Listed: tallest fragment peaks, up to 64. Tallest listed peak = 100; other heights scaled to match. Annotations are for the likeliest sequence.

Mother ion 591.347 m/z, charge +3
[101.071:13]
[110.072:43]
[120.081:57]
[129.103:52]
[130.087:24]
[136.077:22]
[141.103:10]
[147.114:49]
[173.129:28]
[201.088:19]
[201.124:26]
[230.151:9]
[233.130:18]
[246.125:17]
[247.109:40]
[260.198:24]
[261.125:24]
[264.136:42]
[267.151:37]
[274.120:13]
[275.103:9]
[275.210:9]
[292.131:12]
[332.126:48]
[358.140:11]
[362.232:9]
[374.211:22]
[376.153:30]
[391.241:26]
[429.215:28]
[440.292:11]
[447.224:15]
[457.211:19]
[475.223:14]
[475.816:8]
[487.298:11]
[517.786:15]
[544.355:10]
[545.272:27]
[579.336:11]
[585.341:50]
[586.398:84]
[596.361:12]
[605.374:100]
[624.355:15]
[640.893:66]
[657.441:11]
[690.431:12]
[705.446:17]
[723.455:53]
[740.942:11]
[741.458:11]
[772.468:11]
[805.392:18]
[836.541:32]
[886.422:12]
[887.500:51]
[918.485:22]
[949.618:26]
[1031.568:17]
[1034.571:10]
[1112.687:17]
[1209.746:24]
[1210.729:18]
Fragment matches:
m/z 101.071: a1
m/z 110.072: H immonium
m/z 129.103: y1-H2O
m/z 130.087: y1-NH3
m/z 136.077: Y immonium
m/z 147.114: y1
m/z 173.129: int(TV-CO)
m/z 201.124: int(TV)
m/z 230.151: int(TK)
m/z 233.130: int(PY-CO)
m/z 261.125: int(PY)
m/z 264.136: a2
m/z 274.120: b2-H2O
m/z 275.103: b2-NH3
m/z 275.210: y2
m/z 292.131: b2
m/z 362.232: y6²⁺
m/z 374.211: int(PYL)
m/z 376.153: b3-NH3
m/z 440.292: int(PLTK)
m/z 475.223: b4-NH3
m/z 487.298: int(PYLI)
m/z 545.272: b5-H2O
m/z 585.341: parent-H2O³⁺
m/z 586.398: y5
m/z 605.374: y10²⁺
m/z 624.355: int(PYLIH)
m/z 640.893: y11²⁺
m/z 690.431: y12²⁺
m/z 705.446: y6-H2O
m/z 723.455: y6
m/z 805.392: b7-H2O
m/z 836.541: y7
m/z 918.485: b8-H2O
m/z 949.618: y8
m/z 1031.568: b9-H2O
m/z 1112.687: y9
m/z 1209.746: y10
Top hit: QYTVAPYLIHPLTKK
Certainty: confident
Mods: none; Elemental formula: C85H134N20O21; Backbone bonds with an ion: 11 of 14; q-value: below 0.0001

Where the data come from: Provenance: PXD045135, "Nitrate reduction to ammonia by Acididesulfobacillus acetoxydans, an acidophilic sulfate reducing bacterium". The sample comes from Acididesulfobacillus acetoxydans. The sample: strain: DSM 29876; material: cells; medium: anoxic basal medium with glycerol and yeast extract; time: mid-exponential phase; treatment: nitrate as electron acceptor (20 mM nitrate). enzyme=trypsin. The mass spectrometer used was Orbitrap Exploris 480, with HCD as the fragmentation method.